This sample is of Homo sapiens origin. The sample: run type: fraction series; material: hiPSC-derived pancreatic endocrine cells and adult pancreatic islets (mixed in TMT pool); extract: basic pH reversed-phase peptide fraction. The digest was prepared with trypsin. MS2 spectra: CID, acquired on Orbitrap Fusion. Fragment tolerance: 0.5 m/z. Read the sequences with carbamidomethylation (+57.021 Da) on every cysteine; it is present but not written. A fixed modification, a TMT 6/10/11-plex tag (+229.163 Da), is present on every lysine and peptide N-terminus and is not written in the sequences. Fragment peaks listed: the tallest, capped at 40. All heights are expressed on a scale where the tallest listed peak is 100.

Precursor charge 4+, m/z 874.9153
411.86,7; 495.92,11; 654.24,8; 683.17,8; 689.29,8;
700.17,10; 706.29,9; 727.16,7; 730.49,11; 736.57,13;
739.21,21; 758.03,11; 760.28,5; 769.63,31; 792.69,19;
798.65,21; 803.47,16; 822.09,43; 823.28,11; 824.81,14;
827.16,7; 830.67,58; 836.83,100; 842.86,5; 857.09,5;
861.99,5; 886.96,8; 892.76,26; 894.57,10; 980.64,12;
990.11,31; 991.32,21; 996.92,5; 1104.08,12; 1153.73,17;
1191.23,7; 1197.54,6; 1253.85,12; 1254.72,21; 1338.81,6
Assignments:
| m/z | ion |
|---|---|
| 822.09 | y_7 |
| 990.11 | y_9 |
| 1191.23 | y_11 |
| 769.63 | y_14^2+ |
| 827.16 | y_15^2+ |
| 1338.81 | y_24^2+ |
| 700.17 | b_8^2+ |
| 758.03 | b_9^2+ |
| 894.57 | b_11^2+ |
| 980.64 | b_13^2+ |
| 1153.73 | b_16^2+ |
| 1253.85 | b_18^2+ |
| 836.83 | b_18^3+ |
| 996.92 | b_23^3+ |
| 760.28 | y_14-H2O^2+ |
| 1104.08 | b_15^2+ or y_10 |
| 823.28 | y_7 iso1 |
Candidate: KAYEHALQDCLGDSCVSNPAPTDSCSR, near certain, 99%
Mods: only the fixed ones | Elemental formula: C138[13C]8H232N40[15N]2O51S3 | Calculated monoisotopic mass: 3495.6223 Da | Mass error: +2.8 ppm | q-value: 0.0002 | Source protein: Nuclear exosome regulator NRDE2 (NRDE2, Q9H7Z3) | Organism: Homo sapiens